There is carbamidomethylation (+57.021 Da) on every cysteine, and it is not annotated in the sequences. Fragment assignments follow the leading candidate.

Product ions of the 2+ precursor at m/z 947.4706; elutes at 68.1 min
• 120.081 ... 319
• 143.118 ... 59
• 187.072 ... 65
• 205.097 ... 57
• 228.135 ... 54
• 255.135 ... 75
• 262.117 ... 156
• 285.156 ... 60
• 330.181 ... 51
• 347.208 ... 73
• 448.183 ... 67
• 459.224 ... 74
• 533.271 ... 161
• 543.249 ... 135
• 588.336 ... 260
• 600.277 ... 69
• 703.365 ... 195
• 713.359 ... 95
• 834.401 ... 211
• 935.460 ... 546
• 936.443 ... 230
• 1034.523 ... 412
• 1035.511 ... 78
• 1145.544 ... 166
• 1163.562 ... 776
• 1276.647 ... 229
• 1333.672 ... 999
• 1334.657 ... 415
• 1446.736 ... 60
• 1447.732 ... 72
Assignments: 588.336 = y5, 703.365 = y6 +D, 834.401 = y7 +M, 935.460 = y8 +T, 1034.523 = y9 +V, 1163.562 = y10 +E, 1276.647 = y11 +I, 1333.672 = y12 +G, 1446.736 = y13 +L, 187.072 = b2 +GE, 448.183 = b5 +FGG, 1145.544 = y10-H2O, 600.277 = b7-H2O, 713.359 = b8-H2O, 205.097 = int FG, 228.135 = int GGL, 262.117 = int FGG, 285.156 = int GGLG, 120.081 = imm(F), 1447.732 = y13+i
Rank 1: GEFGGLGIEVTMDNDLVK (99%)
Chemical formula: C82H132N20O29S | Mass error: +4.0 ppm | Bond coverage: 10 of 17 | Organism: Brucella abortus | Order taken from the database: G1-E2, F3-G5, N14-K18

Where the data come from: Taxonomy: Brucella abortus. Cells were washed, sonicated in lysis buffer, then proteins were reduced, alkylated and trypsin-digested in solution. Nano-LC C18, 195 min gradient, Q Exactive HF, data-dependent top-15 HCD, label-free quantification with Proteome Discoverer/SEQUEST. The enzyme used for digestion was trypsin.